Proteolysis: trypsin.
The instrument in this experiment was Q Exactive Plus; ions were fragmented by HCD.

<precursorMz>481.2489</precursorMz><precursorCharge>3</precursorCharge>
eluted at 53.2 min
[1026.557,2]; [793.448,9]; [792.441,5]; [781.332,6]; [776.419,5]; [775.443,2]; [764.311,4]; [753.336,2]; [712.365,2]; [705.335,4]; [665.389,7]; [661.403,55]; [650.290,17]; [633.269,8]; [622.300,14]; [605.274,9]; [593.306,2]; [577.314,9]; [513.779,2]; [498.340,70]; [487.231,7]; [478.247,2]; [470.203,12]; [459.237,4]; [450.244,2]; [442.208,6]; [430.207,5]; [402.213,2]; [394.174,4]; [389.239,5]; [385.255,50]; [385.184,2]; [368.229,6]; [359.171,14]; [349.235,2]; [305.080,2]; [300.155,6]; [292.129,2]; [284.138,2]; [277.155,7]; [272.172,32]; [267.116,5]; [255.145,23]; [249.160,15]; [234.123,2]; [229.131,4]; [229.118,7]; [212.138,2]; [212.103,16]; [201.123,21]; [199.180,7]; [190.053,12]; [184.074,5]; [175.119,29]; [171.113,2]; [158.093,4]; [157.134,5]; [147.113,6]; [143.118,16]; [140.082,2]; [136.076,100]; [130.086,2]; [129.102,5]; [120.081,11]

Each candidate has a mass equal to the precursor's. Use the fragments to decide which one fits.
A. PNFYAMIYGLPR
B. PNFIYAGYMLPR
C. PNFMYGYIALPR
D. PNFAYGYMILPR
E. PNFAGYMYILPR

Chosen: E (PNFAGYMYILPR).

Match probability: 99%
Fragment annotation:
y(1) +R	175.119
y(2) +P	272.172
y(3) +L	385.255
y(4) +I	498.340
y(5) +Y	661.403
y(6) +M	792.441
b(2) +PN	212.103
b(3) +F	359.171
b(4) +A	430.207
b(5) +G	487.231
b(6) +Y	650.290
b(7) +M	781.332
y(1)-NH3	158.093
y(2)-NH3	255.145
y(3)-NH3	368.229
b(5)-NH3	470.203
b(6)-NH3	633.269
b(7)-NH3	764.311
a(4)	402.213
a(5)	459.237
a(6)	622.300
a(7)	753.336
internal-YI-CO	249.160
internal-YI	277.155
internal-AGY	292.129
imm. F	120.081
imm. Y	136.076